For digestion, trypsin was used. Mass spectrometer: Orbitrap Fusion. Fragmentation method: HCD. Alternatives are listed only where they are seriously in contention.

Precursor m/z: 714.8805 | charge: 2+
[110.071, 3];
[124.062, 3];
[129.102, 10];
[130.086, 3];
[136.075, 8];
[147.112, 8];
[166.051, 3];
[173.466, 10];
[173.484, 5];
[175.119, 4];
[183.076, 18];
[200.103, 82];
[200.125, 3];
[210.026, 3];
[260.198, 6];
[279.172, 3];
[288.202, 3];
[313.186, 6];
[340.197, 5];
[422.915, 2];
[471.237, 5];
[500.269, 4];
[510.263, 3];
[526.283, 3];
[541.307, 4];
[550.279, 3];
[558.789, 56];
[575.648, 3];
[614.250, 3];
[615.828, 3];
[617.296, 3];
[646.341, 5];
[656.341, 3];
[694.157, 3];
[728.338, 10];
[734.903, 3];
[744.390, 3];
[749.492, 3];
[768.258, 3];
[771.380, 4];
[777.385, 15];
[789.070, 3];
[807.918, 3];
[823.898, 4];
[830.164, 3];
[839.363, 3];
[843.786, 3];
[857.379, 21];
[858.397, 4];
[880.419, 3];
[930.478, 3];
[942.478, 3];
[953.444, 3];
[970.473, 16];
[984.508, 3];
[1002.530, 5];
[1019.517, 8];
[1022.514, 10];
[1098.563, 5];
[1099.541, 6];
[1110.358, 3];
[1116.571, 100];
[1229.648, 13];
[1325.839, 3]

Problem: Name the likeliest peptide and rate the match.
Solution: AQIPK(gg)MEQELK, firm

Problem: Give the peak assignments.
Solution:
* 1116.57 = y(8)
* 200.10 = b(2)
* 558.79 = y(8)++
* 857.38 = int. PK(gg)MEQE
* 183.08 = b(2)-NH3
* 777.39 = y(6)
* 1229.65 = y(9)
* 728.34 = int. PK(gg)MEQ
* 129.10 = y(1)-H2O
* 1022.51 = b(8)-H2O
* 147.11 = y(1)
* 1019.52 = y(7)
* 260.20 = y(2)
* 1099.54 = y(8)-NH3
* 313.19 = b(3)
* 646.34 = y(5)
* 340.20 = int. PK(gg)
* 1098.56 = y(8)-H2O
* 471.24 = int. PK(gg)M
* 500.27 = y(4)-NH3
* 130.09 = y(1)-NH3
* 510.26 = y(7)++
* 550.28 = y(8)-NH3++

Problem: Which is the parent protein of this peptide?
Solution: DCN1-like protein 1 (Dcun1d1, Q9QZ73), residues 139 to 149; it is shared, with other genes numbering 2.